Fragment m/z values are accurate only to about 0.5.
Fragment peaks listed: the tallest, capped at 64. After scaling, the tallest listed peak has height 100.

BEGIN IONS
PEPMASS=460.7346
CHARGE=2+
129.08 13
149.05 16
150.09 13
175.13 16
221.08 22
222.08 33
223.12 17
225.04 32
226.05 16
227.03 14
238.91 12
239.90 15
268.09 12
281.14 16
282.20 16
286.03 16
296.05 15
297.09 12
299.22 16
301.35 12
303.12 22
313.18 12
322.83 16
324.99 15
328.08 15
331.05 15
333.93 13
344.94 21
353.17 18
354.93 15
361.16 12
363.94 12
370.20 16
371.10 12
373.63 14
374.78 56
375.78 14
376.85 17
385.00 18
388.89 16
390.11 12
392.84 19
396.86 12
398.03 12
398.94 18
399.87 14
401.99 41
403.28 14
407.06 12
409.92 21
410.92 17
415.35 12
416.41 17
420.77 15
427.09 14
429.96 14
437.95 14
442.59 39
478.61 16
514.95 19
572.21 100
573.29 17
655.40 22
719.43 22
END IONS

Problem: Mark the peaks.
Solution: 572.21: y5 | 401.99: y3 | 719.43: y6 | 303.12: y2 | 573.29: y5+i | 175.13: y1 | 331.05: b3-H2O

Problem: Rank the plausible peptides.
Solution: {"SNM(+15.99)GLVQR": "99%"}

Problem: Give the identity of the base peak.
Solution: It is y5 at m/z 572.21: the last 5 residues (GLVQR), charge 1+.